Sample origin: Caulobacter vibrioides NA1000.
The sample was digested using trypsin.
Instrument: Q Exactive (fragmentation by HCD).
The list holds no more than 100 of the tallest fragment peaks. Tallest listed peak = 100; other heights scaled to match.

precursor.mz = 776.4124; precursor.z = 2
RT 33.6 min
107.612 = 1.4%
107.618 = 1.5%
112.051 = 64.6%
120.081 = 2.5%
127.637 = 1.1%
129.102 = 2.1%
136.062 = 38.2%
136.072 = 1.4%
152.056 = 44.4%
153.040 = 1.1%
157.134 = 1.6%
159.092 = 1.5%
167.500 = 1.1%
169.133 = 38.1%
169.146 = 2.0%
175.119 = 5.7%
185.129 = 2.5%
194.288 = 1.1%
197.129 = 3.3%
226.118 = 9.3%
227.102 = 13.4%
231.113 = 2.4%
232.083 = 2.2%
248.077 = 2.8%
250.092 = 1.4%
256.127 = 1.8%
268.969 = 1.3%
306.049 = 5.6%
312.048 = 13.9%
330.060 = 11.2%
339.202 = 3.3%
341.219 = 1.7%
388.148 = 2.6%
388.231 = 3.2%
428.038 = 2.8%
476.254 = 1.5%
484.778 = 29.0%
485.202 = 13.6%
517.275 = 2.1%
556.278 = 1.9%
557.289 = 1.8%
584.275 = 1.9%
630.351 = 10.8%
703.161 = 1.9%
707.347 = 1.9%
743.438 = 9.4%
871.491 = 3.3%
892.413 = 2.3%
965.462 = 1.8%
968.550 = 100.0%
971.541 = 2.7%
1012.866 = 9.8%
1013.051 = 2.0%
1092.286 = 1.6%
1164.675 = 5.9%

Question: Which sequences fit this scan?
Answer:
1. [-17.0265]-QFEPVPQLLENVR (99%)

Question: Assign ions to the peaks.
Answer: 175.119 = y1, 388.231 = y3, 517.275 = y4, 630.351 = y5, 743.438 = y6, 871.491 = y7, 968.550 = y8, 484.778 = y8^2+, 1164.675 = y10, 388.148 = b3, 485.202 = b4, 584.275 = b5, 231.113 = a2, 556.278 = a5, 339.202 = internal-PQL, 120.081 = imm. F